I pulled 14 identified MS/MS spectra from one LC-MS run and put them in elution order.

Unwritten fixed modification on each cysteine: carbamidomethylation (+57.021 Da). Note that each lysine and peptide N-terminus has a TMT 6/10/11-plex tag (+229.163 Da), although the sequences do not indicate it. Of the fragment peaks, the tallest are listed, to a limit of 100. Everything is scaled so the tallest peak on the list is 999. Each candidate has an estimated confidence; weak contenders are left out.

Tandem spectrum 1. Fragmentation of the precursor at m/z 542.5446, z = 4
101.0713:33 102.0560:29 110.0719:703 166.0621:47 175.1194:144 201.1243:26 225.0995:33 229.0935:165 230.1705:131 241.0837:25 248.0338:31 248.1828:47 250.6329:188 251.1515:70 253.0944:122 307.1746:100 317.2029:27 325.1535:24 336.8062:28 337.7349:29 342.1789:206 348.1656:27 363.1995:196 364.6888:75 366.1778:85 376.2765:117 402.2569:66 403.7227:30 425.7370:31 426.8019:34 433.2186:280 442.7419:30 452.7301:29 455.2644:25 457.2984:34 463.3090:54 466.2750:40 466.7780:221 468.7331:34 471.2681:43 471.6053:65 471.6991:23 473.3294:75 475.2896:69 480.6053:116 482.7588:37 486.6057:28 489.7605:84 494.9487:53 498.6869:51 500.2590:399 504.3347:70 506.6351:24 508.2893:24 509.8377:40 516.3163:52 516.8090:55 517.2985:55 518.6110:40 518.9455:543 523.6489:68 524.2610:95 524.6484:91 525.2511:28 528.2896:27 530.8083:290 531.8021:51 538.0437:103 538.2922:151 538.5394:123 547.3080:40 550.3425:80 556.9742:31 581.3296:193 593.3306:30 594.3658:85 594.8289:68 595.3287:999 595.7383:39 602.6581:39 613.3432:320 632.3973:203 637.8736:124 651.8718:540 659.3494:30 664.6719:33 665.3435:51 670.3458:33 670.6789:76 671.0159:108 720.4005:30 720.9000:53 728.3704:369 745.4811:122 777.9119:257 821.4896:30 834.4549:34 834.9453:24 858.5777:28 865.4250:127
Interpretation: SKEEQELHDIHSTR
Posterior probability: 0.99
Protein: Neuronal membrane glycoprotein M6-a (Gpm6a, P35802); Taxon: Mus musculus; Observed mass: 2166.149 Da
Peak identities: 175.1194 is y1 | 363.1995 is y3 | 500.2590 is y4 | 250.6329 is y4^2+ | 613.3432 is y5 | 307.1746 is y5^2+ | 728.3704 is y6 | 364.6888 is y6^2+ | 865.4250 is y7 | 433.2186 is y7^2+ | 489.7605 is y8^2+ | 317.2029 is b1 | 337.7349 is b2^2+ | 402.2569 is b3^2+ | 466.7780 is b4^2+ | 530.8083 is b5^2+ | 595.3287 is b6^2+ | 651.8718 is b7^2+ | 720.4005 is b8^2+ | 480.6053 is b8^3+ | 777.9119 is b9^2+ | 518.9455 is b9^3+ | 834.4549 is b10^2+ | 538.0437 is precursor-H2O^4+ | 538.2922 is precursor-NH3^4+ | 225.0995 is HS internal | 251.1515 is LH internal | 253.0944 is HD internal | 366.1778 is LHD internal | 101.0713 is imm Q | 102.0560 is imm E | 110.0719 is imm H | 230.1705 is whole tag | 538.5394 is precursor-NH3^4+ 13C

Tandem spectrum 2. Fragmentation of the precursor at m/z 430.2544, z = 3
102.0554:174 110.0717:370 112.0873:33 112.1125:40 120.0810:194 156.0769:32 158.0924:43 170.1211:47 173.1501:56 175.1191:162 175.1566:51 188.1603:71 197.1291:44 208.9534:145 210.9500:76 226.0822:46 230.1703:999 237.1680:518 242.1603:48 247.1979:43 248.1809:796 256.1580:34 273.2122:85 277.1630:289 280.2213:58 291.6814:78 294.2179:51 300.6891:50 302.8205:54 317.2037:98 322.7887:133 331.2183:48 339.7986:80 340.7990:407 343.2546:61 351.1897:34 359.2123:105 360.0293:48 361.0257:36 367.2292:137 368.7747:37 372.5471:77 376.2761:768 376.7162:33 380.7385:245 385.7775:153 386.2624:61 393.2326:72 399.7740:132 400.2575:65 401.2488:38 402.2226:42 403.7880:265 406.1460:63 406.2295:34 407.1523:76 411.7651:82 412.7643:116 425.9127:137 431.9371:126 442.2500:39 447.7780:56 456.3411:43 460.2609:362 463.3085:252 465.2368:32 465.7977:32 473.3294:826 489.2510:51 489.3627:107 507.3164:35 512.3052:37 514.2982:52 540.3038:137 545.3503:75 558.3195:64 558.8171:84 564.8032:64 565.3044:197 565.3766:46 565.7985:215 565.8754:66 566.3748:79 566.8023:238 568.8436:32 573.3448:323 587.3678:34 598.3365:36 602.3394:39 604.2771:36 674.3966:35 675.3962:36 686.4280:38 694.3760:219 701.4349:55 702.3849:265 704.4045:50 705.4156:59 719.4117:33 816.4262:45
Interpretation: ETLENPK
Posterior probability: 0.95
Observed mass: 1287.741 Da
Peak identities: 376.2761 is y1 | 473.3294 is y2 | 237.1680 is y2^2+ | 587.3678 is y3 | 359.2123 is b1 | 460.2609 is b2 | 573.3448 is b3 | 702.3849 is b4 | 816.4262 is b5 | 442.2500 is b2-H2O | 331.2183 is a1 | 545.3503 is a3 | 674.3966 is a4 | 102.0554 is imm E | 230.1703 is whole tag

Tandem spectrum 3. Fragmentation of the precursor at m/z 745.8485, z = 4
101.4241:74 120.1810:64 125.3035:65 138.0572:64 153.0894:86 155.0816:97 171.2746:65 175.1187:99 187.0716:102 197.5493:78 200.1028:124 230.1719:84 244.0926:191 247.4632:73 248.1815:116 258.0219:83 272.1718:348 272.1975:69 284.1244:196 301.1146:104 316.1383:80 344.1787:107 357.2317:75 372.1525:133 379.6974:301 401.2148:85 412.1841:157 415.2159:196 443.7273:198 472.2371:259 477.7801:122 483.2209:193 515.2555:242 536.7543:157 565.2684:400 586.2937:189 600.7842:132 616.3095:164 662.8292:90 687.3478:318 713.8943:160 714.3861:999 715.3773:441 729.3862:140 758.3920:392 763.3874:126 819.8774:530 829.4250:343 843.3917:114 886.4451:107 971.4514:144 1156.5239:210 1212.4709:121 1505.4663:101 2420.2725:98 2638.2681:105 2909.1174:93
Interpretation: DEAAAAAGGEGAAAPGEQAGGAGAEGAAGGEPR
Posterior probability: 0.90
Protein: Myristoylated alanine-rich C-kinase substrate (Marcks, P26645); Taxon: Mus musculus; Observed mass: 2979.365 Da
Peak identities: 175.1187 is y1 | 272.1718 is y2 | 401.2148 is y3 | 515.2555 is y5 | 586.2937 is y6 | 843.3917 is y9 | 971.4514 is y11 | 1156.5239 is y14 | 819.8774 is y19^2+ | 616.3095 is b4 | 687.3478 is b5 | 758.3920 is b6 | 829.4250 is b7 | 886.4451 is b8 | 200.1028 is AAG internal | 244.0926 is GGE internal | 284.1244 is PGE internal | 301.1146 is GGEG internal | 412.1841 is PGEQ internal | 483.2209 is PGEQA internal | 230.1719 is whole tag

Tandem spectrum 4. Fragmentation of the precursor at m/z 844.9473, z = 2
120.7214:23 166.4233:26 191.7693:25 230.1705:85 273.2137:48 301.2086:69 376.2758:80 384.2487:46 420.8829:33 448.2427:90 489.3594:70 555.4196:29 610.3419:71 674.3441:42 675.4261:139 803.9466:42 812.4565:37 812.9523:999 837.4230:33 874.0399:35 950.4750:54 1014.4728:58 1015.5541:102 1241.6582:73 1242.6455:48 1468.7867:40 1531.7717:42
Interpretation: AM(ox)PEPQDGELK
Posterior probability: 0.99
Protein: Synaptic vesicle membrane protein VAT-1 homolog-like (Vat1l, Q80TB8); Taxon: Mus musculus; Observed mass: 1687.880 Da
Peak identities: 376.2758 is y1 | 489.3594 is y2 | 675.4261 is y4 | 1015.5541 is y7 | 1241.6582 is y9 | 301.2086 is b1 | 448.2427 is b2 | 674.3441 is b4 | 1014.4728 is b7 | 610.3419 is b4-CH4SO | 950.4750 is b7-CH4SO | 273.2137 is a1 | 812.9523 is precursor-CH4SO^2+ | 230.1705 is whole tag

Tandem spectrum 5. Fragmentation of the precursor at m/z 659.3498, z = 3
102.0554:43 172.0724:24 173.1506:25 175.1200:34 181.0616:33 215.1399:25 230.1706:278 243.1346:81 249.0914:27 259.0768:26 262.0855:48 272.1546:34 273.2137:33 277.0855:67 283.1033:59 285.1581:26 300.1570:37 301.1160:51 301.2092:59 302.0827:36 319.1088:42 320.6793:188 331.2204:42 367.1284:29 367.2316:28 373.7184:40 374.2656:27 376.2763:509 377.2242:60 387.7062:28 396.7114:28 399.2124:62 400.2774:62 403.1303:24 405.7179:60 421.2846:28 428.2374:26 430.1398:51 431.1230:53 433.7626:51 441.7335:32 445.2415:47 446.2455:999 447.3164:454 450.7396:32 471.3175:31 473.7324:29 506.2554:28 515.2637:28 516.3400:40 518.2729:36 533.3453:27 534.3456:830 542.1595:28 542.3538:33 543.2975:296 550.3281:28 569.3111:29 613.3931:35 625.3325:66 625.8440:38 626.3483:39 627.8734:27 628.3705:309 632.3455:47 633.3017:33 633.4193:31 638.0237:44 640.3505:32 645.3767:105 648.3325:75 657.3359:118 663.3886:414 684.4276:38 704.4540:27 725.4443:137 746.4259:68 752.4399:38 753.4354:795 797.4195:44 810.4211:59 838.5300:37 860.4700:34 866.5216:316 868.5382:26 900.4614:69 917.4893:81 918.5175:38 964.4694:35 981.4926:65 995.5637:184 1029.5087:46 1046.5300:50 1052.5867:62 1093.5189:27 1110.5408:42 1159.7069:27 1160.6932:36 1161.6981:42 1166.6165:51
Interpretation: TDPPIIEGNM(ox)ESAK
Posterior probability: 0.99
Protein: Contactin-1 (Cntn1, P12960); Taxon: Mus musculus; Observed mass: 1975.028 Da
Peak identities: 376.2763 is y1 | 447.3164 is y2 | 534.3456 is y3 | 663.3886 is y4 | 810.4211 is y5 | 405.7179 is y5^2+ | 981.4926 is y7 | 1110.5408 is y8 | 331.2204 is b1 | 446.2455 is b2 | 543.2975 is b3 | 640.3505 is b4 | 753.4354 is b5 | 866.5216 is b6 | 995.5637 is b7 | 1052.5867 is b8 | 1166.6165 is b9 | 516.3400 is y3-H2O | 645.3767 is y4-H2O | 746.4259 is y5-CH4SO | 373.7184 is y5-CH4SO^2+ | 396.7114 is y5-H2O^2+ | 860.4700 is y6-CH4SO | 917.4893 is y7-CH4SO | 964.4694 is y7-NH3 | 1046.5300 is y8-CH4SO | 1093.5189 is y8-NH3 | 428.2374 is b2-H2O | 725.4443 is a5 | 838.5300 is a6 | 638.0237 is precursor-CH4SO^3+ | 172.0724 is GN internal | 215.1399 is IE-CO internal | 243.1346 is IE internal | 249.0914 is M(ox)E-CO internal | 259.0768 is M(ox)E-H2O internal | 262.0855 is NM(ox) internal | 277.0855 is M(ox)E internal | 283.1033 is EGN-H2O internal | 300.1570 is IEG internal | 301.1160 is EGN internal | 319.1088 is GNM(ox) internal | 421.2846 is PPII internal | 550.3281 is PPIIE internal | 102.0554 is imm E | 230.1706 is whole tag

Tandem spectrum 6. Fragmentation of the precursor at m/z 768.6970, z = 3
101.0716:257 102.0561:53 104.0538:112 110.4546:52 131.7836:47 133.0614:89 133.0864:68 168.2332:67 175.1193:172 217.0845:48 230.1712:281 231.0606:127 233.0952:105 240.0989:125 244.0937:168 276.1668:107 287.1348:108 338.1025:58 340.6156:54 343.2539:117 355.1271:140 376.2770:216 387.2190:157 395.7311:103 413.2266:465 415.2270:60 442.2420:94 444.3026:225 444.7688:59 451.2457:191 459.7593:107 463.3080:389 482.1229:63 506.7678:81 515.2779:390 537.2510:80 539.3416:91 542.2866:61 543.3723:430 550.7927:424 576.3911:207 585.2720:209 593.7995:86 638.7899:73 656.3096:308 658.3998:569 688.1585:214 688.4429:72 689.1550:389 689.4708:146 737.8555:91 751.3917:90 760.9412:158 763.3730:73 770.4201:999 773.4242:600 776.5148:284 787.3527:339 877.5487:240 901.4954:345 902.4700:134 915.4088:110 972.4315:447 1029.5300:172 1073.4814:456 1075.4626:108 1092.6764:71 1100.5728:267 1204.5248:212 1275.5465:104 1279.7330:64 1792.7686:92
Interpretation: LTVDDQQAMTGQMAGDHTR
Posterior probability: 0.99
Protein: Neurexin-1 (Nrxn1, Q9CS84); Taxon: Mus musculus; Observed mass: 2303.069 Da
Peak identities: 175.1193 is y1 | 276.1668 is y2 | 413.2266 is y3 | 585.2720 is y5 | 656.3096 is y6 | 787.3527 is y7 | 915.4088 is y8 | 972.4315 is y9 | 1073.4814 is y10 | 537.2510 is y10^2+ | 1204.5248 is y11 | 1275.5465 is y12 | 343.2539 is b1 | 444.3026 is b2 | 543.3723 is b3 | 658.3998 is b4 | 773.4242 is b5 | 901.4954 is b6 | 1029.5300 is b7 | 1100.5728 is b8 | 231.0606 is DD internal | 233.0952 is MT internal | 244.0937 is DQ internal | 287.1348 is TGQ internal | 101.0716 is imm Q | 104.0538 is imm M | 230.1712 is whole tag

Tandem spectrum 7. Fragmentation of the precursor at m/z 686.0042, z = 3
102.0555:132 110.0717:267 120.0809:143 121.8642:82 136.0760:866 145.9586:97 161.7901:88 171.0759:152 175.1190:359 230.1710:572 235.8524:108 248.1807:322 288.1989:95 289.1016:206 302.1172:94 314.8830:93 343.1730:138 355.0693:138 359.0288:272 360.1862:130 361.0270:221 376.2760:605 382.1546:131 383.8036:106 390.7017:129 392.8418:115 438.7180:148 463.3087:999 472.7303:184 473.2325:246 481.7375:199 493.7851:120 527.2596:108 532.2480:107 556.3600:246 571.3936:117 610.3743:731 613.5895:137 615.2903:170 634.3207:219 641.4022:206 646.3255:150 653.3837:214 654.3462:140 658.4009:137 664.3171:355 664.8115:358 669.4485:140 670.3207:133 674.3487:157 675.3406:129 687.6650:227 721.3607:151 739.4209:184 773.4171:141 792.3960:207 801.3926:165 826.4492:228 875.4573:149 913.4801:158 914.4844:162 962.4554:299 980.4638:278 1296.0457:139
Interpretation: ETSSSATSYSSEFSK
Posterior probability: 0.99
Observed mass: 2054.991 Da
Peak identities: 376.2760 is y1 | 463.3087 is y2 | 610.3743 is y3 | 739.4209 is y4 | 826.4492 is y5 | 913.4801 is y6 | 634.3207 is b4 | 721.3607 is b5 | 792.3960 is b6 | 980.4638 is b8 | 962.4554 is b8-H2O | 102.0555 is imm E | 120.0809 is imm F | 136.0760 is imm Y | 230.1710 is whole tag | 914.4844 is y6 13C

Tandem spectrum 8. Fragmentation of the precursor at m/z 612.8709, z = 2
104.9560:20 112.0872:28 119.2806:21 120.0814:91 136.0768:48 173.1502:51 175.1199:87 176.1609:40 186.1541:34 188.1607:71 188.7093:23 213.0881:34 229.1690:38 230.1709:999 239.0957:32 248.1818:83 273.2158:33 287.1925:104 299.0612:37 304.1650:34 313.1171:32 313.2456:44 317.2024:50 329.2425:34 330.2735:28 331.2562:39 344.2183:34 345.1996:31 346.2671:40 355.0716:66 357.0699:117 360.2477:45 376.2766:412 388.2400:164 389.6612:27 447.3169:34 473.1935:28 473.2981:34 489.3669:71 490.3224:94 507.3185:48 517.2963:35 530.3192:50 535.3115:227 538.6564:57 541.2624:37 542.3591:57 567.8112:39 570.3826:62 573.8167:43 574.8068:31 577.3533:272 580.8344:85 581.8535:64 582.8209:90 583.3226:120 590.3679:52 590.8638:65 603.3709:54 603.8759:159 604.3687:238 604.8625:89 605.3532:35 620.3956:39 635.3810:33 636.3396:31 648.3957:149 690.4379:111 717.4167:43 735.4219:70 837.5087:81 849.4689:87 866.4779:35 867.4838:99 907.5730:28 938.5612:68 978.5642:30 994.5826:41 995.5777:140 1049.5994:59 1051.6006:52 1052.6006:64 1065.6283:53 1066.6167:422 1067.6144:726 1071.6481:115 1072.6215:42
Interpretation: GTFLSNK
Posterior probability: 0.99
Protein: Interactor protein for cytohesin exchange factors 1 (Ipcef1, Q5DU31); Taxon: Mus musculus; Observed mass: 1223.727 Da
Peak identities: 376.2766 is y1 | 490.3224 is y2 | 577.3533 is y3 | 690.4379 is y4 | 837.5087 is y5 | 938.5612 is y6 | 287.1925 is b1 | 388.2400 is b2 | 535.3115 is b3 | 648.3957 is b4 | 735.4219 is b5 | 849.4689 is b6 | 473.2981 is y2-NH3 | 517.2963 is b3-H2O | 717.4167 is b5-H2O | 360.2477 is a2 | 507.3185 is a3 | 620.3956 is a4 | 603.8759 is precursor-H2O^2+ | 604.3687 is precursor-NH3^2+ | 120.0814 is imm F | 230.1709 is whole tag

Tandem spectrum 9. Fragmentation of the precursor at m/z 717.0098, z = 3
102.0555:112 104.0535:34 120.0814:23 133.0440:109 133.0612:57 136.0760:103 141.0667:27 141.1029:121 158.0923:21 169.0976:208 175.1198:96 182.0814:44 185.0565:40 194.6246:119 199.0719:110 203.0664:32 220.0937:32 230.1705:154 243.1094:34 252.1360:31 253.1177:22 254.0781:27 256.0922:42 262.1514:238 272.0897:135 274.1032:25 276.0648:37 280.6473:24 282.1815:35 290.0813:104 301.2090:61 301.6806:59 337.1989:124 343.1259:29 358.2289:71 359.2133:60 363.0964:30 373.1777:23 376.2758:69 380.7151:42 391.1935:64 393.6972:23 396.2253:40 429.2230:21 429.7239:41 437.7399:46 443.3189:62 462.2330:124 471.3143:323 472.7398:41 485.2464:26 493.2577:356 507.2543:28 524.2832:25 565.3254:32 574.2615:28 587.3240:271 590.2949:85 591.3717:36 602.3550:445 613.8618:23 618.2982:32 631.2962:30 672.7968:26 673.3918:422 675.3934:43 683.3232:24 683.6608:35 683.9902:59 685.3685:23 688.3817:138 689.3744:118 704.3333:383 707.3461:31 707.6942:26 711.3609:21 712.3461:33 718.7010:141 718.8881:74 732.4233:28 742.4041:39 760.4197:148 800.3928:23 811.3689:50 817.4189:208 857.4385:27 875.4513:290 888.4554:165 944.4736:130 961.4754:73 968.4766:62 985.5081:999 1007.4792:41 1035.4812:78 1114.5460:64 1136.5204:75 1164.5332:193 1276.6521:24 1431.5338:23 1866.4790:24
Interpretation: AGIMASDCEPALNQAESR
Posterior probability: 0.99
Protein: Neurochondrin (Ncdn, Q9Z0E0); Taxon: Mus musculus; Observed mass: 2148.008 Da
Peak identities: 175.1198 is y1 | 262.1514 is y2 | 391.1935 is y3 | 462.2330 is y4 | 590.2949 is y5 | 704.3333 is y6 | 817.4189 is y7 | 888.4554 is y8 | 985.5081 is y9 | 493.2577 is y9^2+ | 1114.5460 is y10 | 301.2090 is b1 | 358.2289 is b2 | 471.3143 is b3 | 602.3550 is b4 | 673.3918 is b5 | 760.4197 is b6 | 875.4513 is b7 | 1035.4812 is b8 | 1164.5332 is b9 | 158.0923 is y1-NH3 | 800.3928 is y7-NH3 | 968.4766 is y9-NH3 | 857.4385 is b7-H2O | 443.3189 is a3 | 141.1029 is PA-CO internal | 169.0976 is PA internal | 185.0565 is SD-H2O internal | 203.0664 is SD internal | 243.1094 is NQ internal | 256.0922 is ASD-H2O internal | 274.1032 is ASD internal | 276.0648 is DC internal | 282.1815 is PAL internal | 290.0813 is CE internal | 363.0964 is SDC internal | 396.2253 is PALN internal | 524.2832 is PALNQ internal | 102.0555 is imm E | 104.0535 is imm M | 133.0440 is imm C(cam) | 230.1705 is whole tag

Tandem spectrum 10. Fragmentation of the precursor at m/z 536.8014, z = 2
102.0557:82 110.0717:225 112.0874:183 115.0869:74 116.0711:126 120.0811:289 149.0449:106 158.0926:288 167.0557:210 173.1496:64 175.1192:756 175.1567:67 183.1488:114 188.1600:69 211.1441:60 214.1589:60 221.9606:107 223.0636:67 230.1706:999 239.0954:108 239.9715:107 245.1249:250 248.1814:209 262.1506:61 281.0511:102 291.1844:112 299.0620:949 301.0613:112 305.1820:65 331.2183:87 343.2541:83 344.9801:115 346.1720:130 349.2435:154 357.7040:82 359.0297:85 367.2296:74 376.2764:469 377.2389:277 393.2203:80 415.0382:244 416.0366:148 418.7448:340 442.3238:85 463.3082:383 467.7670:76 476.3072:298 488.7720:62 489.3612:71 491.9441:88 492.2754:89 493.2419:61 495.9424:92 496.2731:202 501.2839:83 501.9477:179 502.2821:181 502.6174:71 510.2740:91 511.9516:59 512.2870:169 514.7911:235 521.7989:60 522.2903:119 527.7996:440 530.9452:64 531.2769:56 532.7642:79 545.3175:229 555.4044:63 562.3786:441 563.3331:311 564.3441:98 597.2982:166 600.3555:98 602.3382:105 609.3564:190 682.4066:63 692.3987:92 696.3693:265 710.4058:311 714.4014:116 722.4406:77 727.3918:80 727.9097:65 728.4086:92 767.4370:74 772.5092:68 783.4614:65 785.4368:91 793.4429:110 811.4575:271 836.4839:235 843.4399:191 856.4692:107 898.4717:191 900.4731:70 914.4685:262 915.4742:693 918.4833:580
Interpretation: FVSFTSR
Posterior probability: 0.99
Protein: Ephexin-1 (Ngef, Q8CHT1); Taxon: Mus musculus; Observed mass: 1071.588 Da
Peak identities: 175.1192 is y1 | 262.1506 is y2 | 510.2740 is y4 | 597.2982 is y5 | 696.3693 is y6 | 377.2389 is b1 | 476.3072 is b2 | 563.3331 is b3 | 710.4058 is b4 | 811.4575 is b5 | 158.0926 is y1-NH3 | 245.1249 is y2-NH3 | 346.1720 is y3-NH3 | 493.2419 is y4-NH3 | 692.3987 is b4-H2O | 793.4429 is b5-H2O | 349.2435 is a1 | 783.4614 is a5 | 527.7996 is precursor-H2O^2+ | 112.0874 is imm R-NH3 | 120.0811 is imm F | 230.1706 is whole tag

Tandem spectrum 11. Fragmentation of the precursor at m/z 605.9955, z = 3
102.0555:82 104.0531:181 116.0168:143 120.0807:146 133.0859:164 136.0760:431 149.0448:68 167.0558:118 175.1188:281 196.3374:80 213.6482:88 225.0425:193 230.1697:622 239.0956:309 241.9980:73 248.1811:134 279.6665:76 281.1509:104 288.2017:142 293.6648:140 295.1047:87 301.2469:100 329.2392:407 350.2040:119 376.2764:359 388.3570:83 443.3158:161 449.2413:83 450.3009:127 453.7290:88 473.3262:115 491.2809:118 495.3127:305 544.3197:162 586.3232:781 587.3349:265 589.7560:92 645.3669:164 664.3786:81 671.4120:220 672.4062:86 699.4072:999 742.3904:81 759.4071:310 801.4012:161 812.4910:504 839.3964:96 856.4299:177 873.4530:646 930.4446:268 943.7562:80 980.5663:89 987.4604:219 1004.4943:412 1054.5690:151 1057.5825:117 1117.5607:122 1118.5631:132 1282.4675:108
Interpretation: VPCILMNNTQQLR
Posterior probability: 0.99
Protein: Protein unc-13 homolog A (Unc13a, Q4KUS2); Taxon: Mus musculus; Observed mass: 1814.965 Da
Peak identities: 175.1188 is y1 | 288.2017 is y2 | 544.3197 is y4 | 645.3669 is y5 | 759.4071 is y6 | 873.4530 is y7 | 1004.4943 is y8 | 329.2392 is b1 | 586.3232 is b3 | 699.4072 is b4 | 812.4910 is b5 | 1057.5825 is b7 | 742.3904 is y6-NH3 | 856.4299 is y7-NH3 | 987.4604 is y8-NH3 | 301.2469 is a1 | 671.4120 is a4 | 104.0531 is imm M | 230.1697 is whole tag

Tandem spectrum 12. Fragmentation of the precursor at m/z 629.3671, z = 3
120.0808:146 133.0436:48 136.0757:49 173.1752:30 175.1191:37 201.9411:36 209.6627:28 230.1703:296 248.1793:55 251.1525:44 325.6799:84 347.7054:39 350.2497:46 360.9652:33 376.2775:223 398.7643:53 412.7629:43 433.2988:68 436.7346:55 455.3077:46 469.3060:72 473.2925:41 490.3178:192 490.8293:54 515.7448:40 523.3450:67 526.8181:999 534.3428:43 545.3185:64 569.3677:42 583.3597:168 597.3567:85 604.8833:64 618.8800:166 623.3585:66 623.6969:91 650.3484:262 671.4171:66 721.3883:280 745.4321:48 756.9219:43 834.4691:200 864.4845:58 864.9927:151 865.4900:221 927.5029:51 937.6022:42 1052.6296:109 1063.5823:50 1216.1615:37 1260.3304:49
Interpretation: DRLPLLDIACNK
Posterior probability: 0.99
Protein: Phytanoyl-CoA hydroxylase-interacting protein (Phyhip, Q8K0S0); Taxon: Mus musculus; Observed mass: 1885.079 Da
Peak identities: 376.2775 is y1 | 490.3178 is y2 | 650.3484 is y3 | 325.6799 is y3^2+ | 721.3883 is y4 | 834.4691 is y5 | 251.1525 is b2^2+ | 412.7629 is b5^2+ | 937.6022 is b6 | 469.3060 is b6^2+ | 1052.6296 is b7 | 526.8181 is b7^2+ | 583.3597 is b8^2+ | 618.8800 is b9^2+ | 473.2925 is y2-NH3 | 597.3567 is b3-NH3 | 347.7054 is b4-NH3^2+ | 623.6969 is precursor-NH3^3+ | 133.0436 is imm C(cam) | 230.1703 is whole tag

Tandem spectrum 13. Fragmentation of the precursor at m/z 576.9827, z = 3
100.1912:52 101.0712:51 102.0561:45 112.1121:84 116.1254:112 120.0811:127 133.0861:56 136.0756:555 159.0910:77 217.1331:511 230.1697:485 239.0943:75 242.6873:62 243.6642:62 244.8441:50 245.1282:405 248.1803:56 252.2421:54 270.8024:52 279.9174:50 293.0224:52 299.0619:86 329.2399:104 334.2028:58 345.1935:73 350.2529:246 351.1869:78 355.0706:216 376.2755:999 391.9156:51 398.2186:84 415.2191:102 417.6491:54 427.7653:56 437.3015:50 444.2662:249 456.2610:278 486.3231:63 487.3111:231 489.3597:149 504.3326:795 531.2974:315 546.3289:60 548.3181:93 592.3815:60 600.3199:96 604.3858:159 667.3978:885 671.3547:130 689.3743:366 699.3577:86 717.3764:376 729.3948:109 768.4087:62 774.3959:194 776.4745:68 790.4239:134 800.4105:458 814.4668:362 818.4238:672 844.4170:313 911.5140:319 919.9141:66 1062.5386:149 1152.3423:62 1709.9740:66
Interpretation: VDSWTPFYQK
Posterior probability: 0.99
Protein: Contactin-associated protein 1 (Cntnap1, O54991); Taxon: Mus musculus; Observed mass: 1727.926 Da
Peak identities: 376.2755 is y1 | 504.3326 is y2 | 667.3978 is y3 | 334.2028 is y3^2+ | 814.4668 is y4 | 911.5140 is y5 | 456.2610 is y5^2+ | 329.2399 is b1 | 444.2662 is b2 | 531.2974 is b3 | 717.3764 is b4 | 818.4238 is b5 | 1062.5386 is b7 | 486.3231 is y2-H2O | 487.3111 is y2-NH3 | 699.3577 is b4-H2O | 800.4105 is b5-H2O | 790.4239 is a5 | 217.1331 is PF-CO internal | 245.1282 is PF internal | 101.0712 is imm Q | 120.0811 is imm F | 136.0756 is imm Y | 159.0910 is imm W | 230.1697 is whole tag

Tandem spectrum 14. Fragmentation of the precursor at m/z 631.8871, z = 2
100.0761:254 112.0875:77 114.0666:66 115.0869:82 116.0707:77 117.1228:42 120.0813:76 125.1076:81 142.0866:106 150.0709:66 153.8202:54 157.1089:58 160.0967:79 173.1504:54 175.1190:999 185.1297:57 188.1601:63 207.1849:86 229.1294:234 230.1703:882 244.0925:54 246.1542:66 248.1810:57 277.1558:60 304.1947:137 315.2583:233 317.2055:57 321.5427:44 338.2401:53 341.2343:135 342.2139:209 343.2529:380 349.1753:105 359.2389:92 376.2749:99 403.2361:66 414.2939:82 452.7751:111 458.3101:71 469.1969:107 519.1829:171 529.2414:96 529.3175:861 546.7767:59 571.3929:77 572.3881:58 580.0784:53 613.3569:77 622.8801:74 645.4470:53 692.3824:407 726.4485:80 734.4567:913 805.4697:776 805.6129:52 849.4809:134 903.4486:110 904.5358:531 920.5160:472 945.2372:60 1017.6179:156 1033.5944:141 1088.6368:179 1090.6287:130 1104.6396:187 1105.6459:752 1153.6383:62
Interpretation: LADYLVLAR
Posterior probability: 0.99
Protein: Long-chain-fatty-acid--CoA ligase ACSBG1 (Acsbg1, Q99PU5); Taxon: Mus musculus; Observed mass: 1261.760 Da
Peak identities: 175.1190 is y1 | 246.1542 is y2 | 359.2389 is y3 | 458.3101 is y4 | 571.3929 is y5 | 734.4567 is y6 | 849.4809 is y7 | 920.5160 is y8 | 343.2529 is b1 | 414.2939 is b2 | 529.3175 is b3 | 692.3824 is b4 | 805.4697 is b5 | 904.5358 is b6 | 1017.6179 is b7 | 1088.6368 is b8 | 157.1089 is y1-H2O | 229.1294 is y2-NH3 | 342.2139 is y3-NH3 | 315.2583 is a1 | 622.8801 is precursor-H2O^2+ | 185.1297 is LA internal | 277.1558 is YL internal | 112.0875 is imm R-NH3 | 230.1703 is whole tag

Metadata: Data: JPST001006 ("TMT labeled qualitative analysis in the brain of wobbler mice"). The sample was taken from Mus musculus. The peptides come from proteins digested with trypsin. Recorded on Q Exactive.